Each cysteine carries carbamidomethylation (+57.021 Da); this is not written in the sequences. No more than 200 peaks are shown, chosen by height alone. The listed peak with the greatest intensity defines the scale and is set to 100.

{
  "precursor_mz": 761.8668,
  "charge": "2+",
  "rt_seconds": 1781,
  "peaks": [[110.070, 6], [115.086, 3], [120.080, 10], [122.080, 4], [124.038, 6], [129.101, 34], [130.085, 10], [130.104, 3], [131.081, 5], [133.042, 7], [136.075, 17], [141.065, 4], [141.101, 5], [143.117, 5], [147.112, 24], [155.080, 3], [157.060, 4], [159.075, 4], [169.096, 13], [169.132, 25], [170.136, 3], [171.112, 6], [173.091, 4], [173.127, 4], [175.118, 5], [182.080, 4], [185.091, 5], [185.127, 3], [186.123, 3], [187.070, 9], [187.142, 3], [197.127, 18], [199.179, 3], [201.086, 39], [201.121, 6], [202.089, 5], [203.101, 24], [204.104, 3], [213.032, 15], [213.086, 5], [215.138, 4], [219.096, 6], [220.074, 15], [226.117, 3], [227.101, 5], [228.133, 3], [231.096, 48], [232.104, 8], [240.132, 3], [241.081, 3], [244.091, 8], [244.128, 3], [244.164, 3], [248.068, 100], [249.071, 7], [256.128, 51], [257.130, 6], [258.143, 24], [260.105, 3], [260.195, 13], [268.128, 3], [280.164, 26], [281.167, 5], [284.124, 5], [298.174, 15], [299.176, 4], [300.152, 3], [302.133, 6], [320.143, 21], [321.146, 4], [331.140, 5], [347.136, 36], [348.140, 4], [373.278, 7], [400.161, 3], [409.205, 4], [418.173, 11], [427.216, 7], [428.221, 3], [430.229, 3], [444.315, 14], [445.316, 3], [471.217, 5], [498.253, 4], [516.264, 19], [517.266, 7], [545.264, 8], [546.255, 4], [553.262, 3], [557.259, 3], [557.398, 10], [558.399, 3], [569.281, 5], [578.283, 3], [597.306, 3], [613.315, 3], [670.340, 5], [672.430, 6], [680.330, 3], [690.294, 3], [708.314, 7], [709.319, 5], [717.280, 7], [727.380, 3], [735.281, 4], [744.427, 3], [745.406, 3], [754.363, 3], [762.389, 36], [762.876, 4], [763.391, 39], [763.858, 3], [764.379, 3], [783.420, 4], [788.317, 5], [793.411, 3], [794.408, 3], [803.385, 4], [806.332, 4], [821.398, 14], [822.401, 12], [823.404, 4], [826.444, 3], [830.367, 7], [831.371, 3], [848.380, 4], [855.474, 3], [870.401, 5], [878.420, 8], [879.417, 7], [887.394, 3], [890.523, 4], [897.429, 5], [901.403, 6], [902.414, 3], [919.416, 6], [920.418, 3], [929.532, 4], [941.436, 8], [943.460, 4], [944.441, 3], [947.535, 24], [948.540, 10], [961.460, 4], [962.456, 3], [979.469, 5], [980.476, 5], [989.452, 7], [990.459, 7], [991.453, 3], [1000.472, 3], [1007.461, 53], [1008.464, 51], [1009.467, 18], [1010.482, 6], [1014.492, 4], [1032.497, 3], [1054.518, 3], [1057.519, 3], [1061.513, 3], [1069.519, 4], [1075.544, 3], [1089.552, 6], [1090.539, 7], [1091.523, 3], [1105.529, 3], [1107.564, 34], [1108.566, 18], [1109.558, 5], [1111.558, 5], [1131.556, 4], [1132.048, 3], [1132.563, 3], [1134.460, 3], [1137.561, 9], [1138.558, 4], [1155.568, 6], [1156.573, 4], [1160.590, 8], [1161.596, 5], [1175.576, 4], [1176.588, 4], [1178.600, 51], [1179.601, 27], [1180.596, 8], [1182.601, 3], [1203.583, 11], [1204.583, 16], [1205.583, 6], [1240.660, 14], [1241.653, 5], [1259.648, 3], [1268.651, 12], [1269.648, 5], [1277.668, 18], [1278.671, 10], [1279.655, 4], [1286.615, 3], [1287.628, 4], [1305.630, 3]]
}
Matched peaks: 1007.461 -> b9, 1008.464 -> b9 13C, 201.086 -> y2-H2O, 320.143 -> y3, 516.264 -> y5, 1009.467 -> b9 13C2, 136.075 -> imm Y, 1204.583 -> b11 13C, 821.398 -> b7, 822.401 -> b7 13C, 1203.583 -> b11, 878.420 -> b8, 990.459 -> b9-H2O 13C, 989.452 -> b9-H2O, 517.266 -> y5 13C, 708.314 -> b6, 879.417 -> b8 13C, 219.096 -> y2, 1205.583 -> b11 13C2, 302.133 -> y3-H2O, 709.319 -> b6 13C, 979.469 -> a9, 980.476 -> a9 13C, 202.089 -> y2-H2O 13C, 498.253 -> y5-H2O, 321.146 -> y3 13C, 1287.628 -> b12-H2O 13C, 823.404 -> b7 13C2, 803.385 -> b7-H2O, 430.229 -> b4, 1286.615 -> b12-H2O
Sequence: KTAEDYLGEPVTEA
Confidence: very high
Formula: C66H103N15O26
Calculated monoisotopic mass: 1521.7199 Da
Share of listed intensity explained: 21%
Bond coverage: 7 of 13
Neutral mass: 1521.719 Da

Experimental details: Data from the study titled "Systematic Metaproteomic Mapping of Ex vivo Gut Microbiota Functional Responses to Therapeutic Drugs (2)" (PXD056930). Sample conditions: organism: human gut metagenome; material: feces (ex vivo cultured gut microbiota). enzyme=trypsin. Spectra were recorded on Orbitrap Exploris 480 using HCD fragmentation.